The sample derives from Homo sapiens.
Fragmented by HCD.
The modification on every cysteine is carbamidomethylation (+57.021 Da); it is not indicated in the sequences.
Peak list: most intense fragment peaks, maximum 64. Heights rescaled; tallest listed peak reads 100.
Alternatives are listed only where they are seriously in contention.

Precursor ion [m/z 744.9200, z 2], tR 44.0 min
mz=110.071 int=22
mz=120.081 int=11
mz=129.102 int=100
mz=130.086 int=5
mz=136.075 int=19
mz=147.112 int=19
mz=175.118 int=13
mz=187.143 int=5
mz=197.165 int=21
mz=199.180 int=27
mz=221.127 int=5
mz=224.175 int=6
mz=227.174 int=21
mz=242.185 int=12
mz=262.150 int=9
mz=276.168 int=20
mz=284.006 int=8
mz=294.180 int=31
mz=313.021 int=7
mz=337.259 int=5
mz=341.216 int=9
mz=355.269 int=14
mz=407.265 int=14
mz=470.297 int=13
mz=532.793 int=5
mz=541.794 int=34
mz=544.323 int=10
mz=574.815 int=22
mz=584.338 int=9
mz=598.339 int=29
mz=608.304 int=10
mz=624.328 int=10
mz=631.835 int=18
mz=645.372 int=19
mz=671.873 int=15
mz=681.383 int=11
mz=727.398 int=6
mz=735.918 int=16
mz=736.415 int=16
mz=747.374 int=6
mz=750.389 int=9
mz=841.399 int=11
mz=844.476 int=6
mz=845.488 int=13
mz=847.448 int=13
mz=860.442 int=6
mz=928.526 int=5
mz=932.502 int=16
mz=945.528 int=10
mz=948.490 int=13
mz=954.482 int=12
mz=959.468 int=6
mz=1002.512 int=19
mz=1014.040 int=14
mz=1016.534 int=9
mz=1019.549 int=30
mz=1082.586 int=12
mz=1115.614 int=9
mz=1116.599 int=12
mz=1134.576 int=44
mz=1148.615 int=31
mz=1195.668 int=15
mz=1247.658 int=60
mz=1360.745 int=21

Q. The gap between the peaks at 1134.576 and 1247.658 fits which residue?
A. The interval measures 113.082 and matches leucine or isoleucine (L/I), residue mass 113.084.

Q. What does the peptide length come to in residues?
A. Residue count: 13.

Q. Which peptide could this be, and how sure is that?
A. KLLDSSTVTHLFK - very strong, 99%

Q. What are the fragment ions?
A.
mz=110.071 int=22 [Imm-H]
mz=120.081 int=11 [Imm-F]
mz=129.102 int=100 [y(1)-H2O+]
mz=130.086 int=5 [y(1)-NH3+]
mz=136.075 int=19 [unassigned]
mz=147.112 int=19 [y(1)+]
mz=175.118 int=13 [unassigned]
mz=187.143 int=5 [unassigned]
mz=197.165 int=21 [unassigned]
mz=199.180 int=27 [int(LL-CO)]
mz=221.127 int=5 [unassigned]
mz=224.175 int=6 [b(2)-H2O+]
mz=227.174 int=21 [int(LL)]
mz=242.185 int=12 [b(2)+]
mz=262.150 int=9 [unassigned]
mz=276.168 int=20 [y(2)-H2O+]
mz=284.006 int=8 [unassigned]
mz=294.180 int=31 [y(2)+]
mz=313.021 int=7 [unassigned]
mz=337.259 int=5 [b(3)-H2O+]
mz=341.216 int=9 [unassigned]
mz=355.269 int=14 [b(3)+]
mz=407.265 int=14 [y(3)+]
mz=470.297 int=13 [b(4)+]
mz=532.793 int=5 [b(10)-H2O++]
mz=541.794 int=34 [b(10)++]
mz=544.323 int=10 [y(4)+]
mz=574.815 int=22 [unassigned]
mz=584.338 int=9 [unassigned]
mz=598.339 int=29 [b(11)++]
mz=608.304 int=10 [unassigned]
mz=624.328 int=10 [y(11)++]
mz=631.835 int=18 [unassigned]
mz=645.372 int=19 [y(5)+]
mz=671.873 int=15 [b(12)++]
mz=681.383 int=11 [unassigned]
mz=727.398 int=6 [b(7)-H2O+]
mz=735.918 int=16 [precursor-H2O++]
mz=736.415 int=16 [precursor-NH3++]
mz=747.374 int=6 [unassigned]
mz=750.389 int=9 [unassigned]
mz=841.399 int=11 [unassigned]
mz=844.476 int=6 [b(8)+]
mz=845.488 int=13 [y(7)+]
mz=847.448 int=13 [unassigned]
mz=860.442 int=6 [unassigned]
mz=928.526 int=5 [unassigned]
mz=932.502 int=16 [unassigned]
mz=945.528 int=10 [b(9)+]
mz=948.490 int=13 [unassigned]
mz=954.482 int=12 [unassigned]
mz=959.468 int=6 [unassigned]
mz=1002.512 int=19 [y(9)-NH3+]
mz=1014.040 int=14 [unassigned]
mz=1016.534 int=9 [unassigned]
mz=1019.549 int=30 [y(9)+]
mz=1082.586 int=12 [b(10)+]
mz=1115.614 int=9 [unassigned]
mz=1116.599 int=12 [unassigned]
mz=1134.576 int=44 [y(10)+]
mz=1148.615 int=31 [unassigned]
mz=1195.668 int=15 [b(11)+]
mz=1247.658 int=60 [y(11)+]
mz=1360.745 int=21 [y(12)+]

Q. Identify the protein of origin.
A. Proteasome subunit alpha type-6 (PSMA6, P60900), residues 59 to 71.